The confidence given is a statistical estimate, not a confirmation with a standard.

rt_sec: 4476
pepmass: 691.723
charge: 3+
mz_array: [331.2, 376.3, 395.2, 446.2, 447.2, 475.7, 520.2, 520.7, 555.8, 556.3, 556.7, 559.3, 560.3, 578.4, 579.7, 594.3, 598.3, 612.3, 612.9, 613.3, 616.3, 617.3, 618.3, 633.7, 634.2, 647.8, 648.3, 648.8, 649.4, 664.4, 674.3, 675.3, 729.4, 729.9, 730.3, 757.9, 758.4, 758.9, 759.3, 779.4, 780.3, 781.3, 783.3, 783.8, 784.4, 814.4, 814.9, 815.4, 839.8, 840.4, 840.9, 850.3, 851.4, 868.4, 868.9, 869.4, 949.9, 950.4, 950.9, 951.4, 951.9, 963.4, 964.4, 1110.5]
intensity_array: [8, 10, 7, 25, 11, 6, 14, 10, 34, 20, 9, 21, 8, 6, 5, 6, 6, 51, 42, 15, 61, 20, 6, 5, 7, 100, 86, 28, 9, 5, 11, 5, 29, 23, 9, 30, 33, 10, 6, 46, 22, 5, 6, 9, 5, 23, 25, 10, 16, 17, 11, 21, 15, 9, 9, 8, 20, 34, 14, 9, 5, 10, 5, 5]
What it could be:
1. (tmt)-IINEPTAAAIAYGLDRR (0.99)
Mods: a TMT 6/10/11-plex tag on the N-terminus | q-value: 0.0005 | From protein: Heat shock 70 kDa protein 6 (HSPA6, P17066) | Taxon: Homo sapiens | Residues the ladder does not order: I1-A8
Ion assignments:
331.2 y2
446.2 y3
520.2 b8(2+)
555.8 b9(2+)
559.3 y4
560.3 y4 iso1
598.3 y5-18
612.3 b10(2+)
616.3 y5
617.3 y5 iso1
647.8 b11(2+)
729.4 b12(2+)
758.4 b13(2+)
779.4 y6
780.3 y6 iso1
814.4 b14(2+)
850.3 y7
950.4 b16(2+)
963.4 y8
964.4 y8 iso1
1110.5 b9

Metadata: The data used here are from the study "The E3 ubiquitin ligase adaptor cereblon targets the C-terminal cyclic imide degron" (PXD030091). Species listed for the study: Homo sapiens and Bos taurus. The sample: strain: HEK293T; material: cells. The proteins were cleaved with trypsin. Acquisition: CID on Orbitrap Fusion Lumos. Fragment masses are of low resolution, good to about 0.5 m/z.